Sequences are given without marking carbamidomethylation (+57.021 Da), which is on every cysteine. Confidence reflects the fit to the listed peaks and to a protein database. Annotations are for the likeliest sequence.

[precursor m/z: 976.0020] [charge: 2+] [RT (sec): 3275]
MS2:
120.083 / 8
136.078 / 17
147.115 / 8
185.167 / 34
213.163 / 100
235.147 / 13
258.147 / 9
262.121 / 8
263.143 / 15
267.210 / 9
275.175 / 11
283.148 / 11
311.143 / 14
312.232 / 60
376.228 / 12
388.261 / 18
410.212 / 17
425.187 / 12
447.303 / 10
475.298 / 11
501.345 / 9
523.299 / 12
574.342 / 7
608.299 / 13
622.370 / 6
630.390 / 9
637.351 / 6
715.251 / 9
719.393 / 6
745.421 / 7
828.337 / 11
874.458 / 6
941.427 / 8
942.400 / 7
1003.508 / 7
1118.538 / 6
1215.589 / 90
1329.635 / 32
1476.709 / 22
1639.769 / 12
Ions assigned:
y1 +K	147.115
y2 +Q	275.175
y3 +I	388.261
y4 +I	501.345
y5 +E	630.390
y6 +D	745.421
y7 +E	874.458
y8 +E	1003.508
y9 +D	1118.538
y10 +P	1215.589
y10++	608.299
y11 +N	1329.635
y12 +F	1476.709
y13 +Y	1639.769
b2 +VL	213.163
b3 +V	312.232
b4 +Y	475.298
b5 +F	622.370
y2-NH3	258.147
b6-NH3	719.393
a2	185.167
a4	447.303
internal-VY-CO	235.147
internal-FN	262.121
internal-VY	263.143
internal-YF-CO	283.148
internal-YF	311.143
internal-LVY	376.228
internal-VYF	410.212
internal-YFN	425.187
internal-LVYF	523.299
internal-PDEEDE	715.251
F immonium	120.083
Y immonium	136.078
Rank 1: VLVYFNPDEEDEIIQK
Confidence: 99%
Mods: none
Chemical formula: C89H135N19O30
Error: +13.9 ppm
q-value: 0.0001
Source protein: Tagatose 1,6-diphosphate aldolase (lacD, A0AAW9JLI2)
Protein positions: 130-145
Protein's organism: Carnobacterium maltaromaticum

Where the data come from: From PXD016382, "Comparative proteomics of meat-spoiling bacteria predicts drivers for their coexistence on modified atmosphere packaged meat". The sample: material: bacterial cells; medium: meat simulation medium; time: exponential growth phase. Digestion protease: trypsin. Precursors were fragmented using HCD; instrument: Q Exactive HF-X.